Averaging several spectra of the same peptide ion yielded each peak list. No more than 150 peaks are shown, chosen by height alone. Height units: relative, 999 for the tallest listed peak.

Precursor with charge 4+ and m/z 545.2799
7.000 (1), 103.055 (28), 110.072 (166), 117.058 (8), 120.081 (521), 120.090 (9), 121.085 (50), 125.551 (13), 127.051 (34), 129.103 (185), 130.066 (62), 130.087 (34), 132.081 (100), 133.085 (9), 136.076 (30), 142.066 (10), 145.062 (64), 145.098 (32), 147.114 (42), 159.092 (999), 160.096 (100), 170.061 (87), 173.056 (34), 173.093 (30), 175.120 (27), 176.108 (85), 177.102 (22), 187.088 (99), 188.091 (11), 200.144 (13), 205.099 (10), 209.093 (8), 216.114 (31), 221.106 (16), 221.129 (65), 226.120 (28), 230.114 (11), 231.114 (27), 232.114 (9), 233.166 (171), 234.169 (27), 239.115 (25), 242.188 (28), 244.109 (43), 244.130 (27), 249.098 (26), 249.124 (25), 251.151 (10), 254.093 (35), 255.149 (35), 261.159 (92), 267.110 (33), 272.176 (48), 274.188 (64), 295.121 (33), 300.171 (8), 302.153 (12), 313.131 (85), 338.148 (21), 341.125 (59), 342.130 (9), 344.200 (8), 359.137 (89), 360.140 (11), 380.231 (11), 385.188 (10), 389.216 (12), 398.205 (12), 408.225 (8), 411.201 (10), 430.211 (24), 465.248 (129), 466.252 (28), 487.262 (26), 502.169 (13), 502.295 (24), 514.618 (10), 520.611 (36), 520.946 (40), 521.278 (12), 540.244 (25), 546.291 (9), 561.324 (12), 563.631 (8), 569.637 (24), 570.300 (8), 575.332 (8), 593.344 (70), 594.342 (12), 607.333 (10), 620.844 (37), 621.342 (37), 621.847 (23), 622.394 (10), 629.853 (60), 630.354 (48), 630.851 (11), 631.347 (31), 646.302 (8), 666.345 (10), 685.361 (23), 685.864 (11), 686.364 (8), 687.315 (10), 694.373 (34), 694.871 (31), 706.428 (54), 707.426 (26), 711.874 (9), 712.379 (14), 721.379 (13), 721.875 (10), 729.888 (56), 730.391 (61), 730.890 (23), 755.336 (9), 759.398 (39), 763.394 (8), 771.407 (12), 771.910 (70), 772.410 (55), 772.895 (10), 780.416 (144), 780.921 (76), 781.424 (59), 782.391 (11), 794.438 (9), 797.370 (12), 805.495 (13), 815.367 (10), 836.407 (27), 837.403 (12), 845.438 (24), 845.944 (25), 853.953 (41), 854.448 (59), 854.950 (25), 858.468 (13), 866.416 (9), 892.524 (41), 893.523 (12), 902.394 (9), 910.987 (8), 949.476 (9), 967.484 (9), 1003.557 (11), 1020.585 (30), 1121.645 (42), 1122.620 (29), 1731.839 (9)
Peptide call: DGWLFTAEHTQSVLKGFNK
ID confidence: 99%
Mods: none; Calculated monoisotopic mass: 2177.0906 Da; From protein: Maltoporin (lamB, P02943); Organism: Escherichia coli; Order not shown by the fragments: D1-G2
Peak identities: 110.072: Imm-H | 120.081: Imm-F | 121.085: Imm-F isotope | 129.103: y1-H2O | 130.087: y1-NH3 | 145.062: a2 | 145.098: int TA-CO | 147.114: y1 | 159.092: Imm-W | 160.096: Imm-W isotope | 173.056: b2 | 173.093: int TA | 177.102: int GF-CO | 205.099: int GF | 216.114: int GW-CO | 221.106: int HT-H2O | 221.129: int FT-CO | 230.114: int TQ | 231.114: int FT-H2O | 232.114: int FT-H2O isotope | 239.115: int HT | 242.188: int LK | 244.109: int GW | 244.130: y2-NH3 | 249.098: int EH-H2O | 249.124: int FT | 261.159: y2 | 267.110: int EH | 272.176: int WL-CO | 300.171: int WL | 338.148: int AEH | 341.125: b3-H2O | 342.130: b3-H2O isotope | 359.137: b3 | 360.140: b3 isotope | 408.225: y3 | 465.248: y4 | 466.252: y4 isotope | 520.611: y14^3+ | 520.946: y14^3+ isotope | 521.278: y14^3+ 2nd isotope | 561.324: y10^2+ | 569.637: y15^3+ | 593.344: y5 | 594.342: y5 isotope | 607.333: y16^3+ | 620.844: y11-H2O^2+ | 621.342: y11-H2O^2+ isotope | 621.847: y11-H2O^2+ 2nd isotope | 629.853: y11^2+ | 630.354: y11^2+ isotope | 630.851: y11^2+ 2nd isotope | 685.361: y12-H2O^2+ | 685.864: y12-H2O^2+ isotope | 686.364: y12-H2O^2+ 2nd isotope | 687.315: b12^2+ | 694.373: y12^2+ | 694.871: y12^2+ isotope | 706.428: y6 | 707.426: y6 isotope | 721.379: y13-NH3^2+ | 721.875: y13-NH3^2+ isotope | 729.888: y13^2+ | 730.391: y13^2+ isotope | 730.890: y13^2+ 2nd isotope | 771.407: y14-H2O^2+ | 771.910: y14-NH3^2+ | 772.410: y14-NH3^2+ isotope | 780.416: y14^2+ | 780.921: y14^2+ isotope | 781.424: y14^2+ 2nd isotope | 805.495: y7 | 845.438: y15-NH3^2+ | 845.944: y15-NH3^2+ isotope | 853.953: y15^2+ | 854.448: y15^2+ isotope | 854.950: y15^2+ 2nd isotope | 892.524: y8 | 893.523: y8 isotope | 1020.585: y9 | 1121.645: y10

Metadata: The sample under study is from Escherichia coli. The technique used to fragment the peptides was HCD.